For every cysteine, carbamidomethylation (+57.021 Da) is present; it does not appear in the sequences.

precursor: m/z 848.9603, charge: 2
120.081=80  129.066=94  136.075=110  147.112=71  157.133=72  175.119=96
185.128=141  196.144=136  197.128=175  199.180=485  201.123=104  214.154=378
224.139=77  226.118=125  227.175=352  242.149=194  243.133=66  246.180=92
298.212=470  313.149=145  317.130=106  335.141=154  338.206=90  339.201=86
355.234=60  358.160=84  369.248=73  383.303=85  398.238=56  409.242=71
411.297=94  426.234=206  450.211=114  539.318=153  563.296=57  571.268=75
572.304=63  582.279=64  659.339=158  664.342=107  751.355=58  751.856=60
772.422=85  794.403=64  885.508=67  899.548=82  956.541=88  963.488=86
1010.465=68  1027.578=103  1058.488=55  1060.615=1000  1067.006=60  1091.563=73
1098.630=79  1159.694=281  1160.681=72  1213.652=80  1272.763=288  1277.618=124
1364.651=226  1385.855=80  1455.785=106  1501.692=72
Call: QILEDAAALISYYVK [99%]
Mods: none; Theoretical neutral mass: 1695.9083 Da; Order taken from the database: Q1-I2
Interpreted peaks:
120.081=80(?)  129.066=94(?)  136.075=110(immonium Y)  147.112=71(y1)  157.133=72(?)  175.119=96(?)
185.128=141(?)  196.144=136(?)  197.128=175(?)  199.180=485(?)  201.123=104(?)  214.154=378(a2)
224.139=77(b2-H2O)  226.118=125(?)  227.175=352(?)  242.149=194(b2)  243.133=66(?)  246.180=92(y2)
298.212=470(?)  313.149=145(?)  317.130=106(?)  335.141=154(?)  338.206=90(b3-NH3)  339.201=86(?)
355.234=60(b3)  358.160=84(internal LED)  369.248=73(internal AALI)  383.303=85(?)  398.238=56(?)  409.242=71(y3)
411.297=94(?)  426.234=206(?)  450.211=114(?)  539.318=153(?)  563.296=57(?)  571.268=75(?)
572.304=63(y4)  582.279=64(b5-NH3)  659.339=158(y5)  664.342=107(?)  751.355=58(?)  751.856=60(?)
772.422=85(y6)  794.403=64(b8-H2O)  885.508=67(y7)  899.548=82(?)  956.541=88(y8)  963.488=86(?)
1010.465=68(?)  1027.578=103(y9)  1058.488=55(?)  1060.615=1000(?)  1067.006=60(?)  1091.563=73(?)
1098.630=79(y10)  1159.694=281(?)  1160.681=72(?)  1213.652=80(y11)  1272.763=288(?)  1277.618=124(?)
1364.651=226(?)  1385.855=80(?)  1455.785=106(y13)  1501.692=72(?)
Probable co-eluting peptide: LIALLANGEFHSGEQLGETLGMSR [z=3] - 175.119: y1, 227.175: b2, 298.212: b3, 411.297: b4, 450.211: y4, 563.296: y5, 664.342: y6, 963.488: y9, 1277.618: y12, 1364.651: y13

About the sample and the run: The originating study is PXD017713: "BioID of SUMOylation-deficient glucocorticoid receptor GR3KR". Sample species: Homo sapiens. Protease: trypsin. Instrument = LTQ Orbitrap Elite; fragmentation = HCD.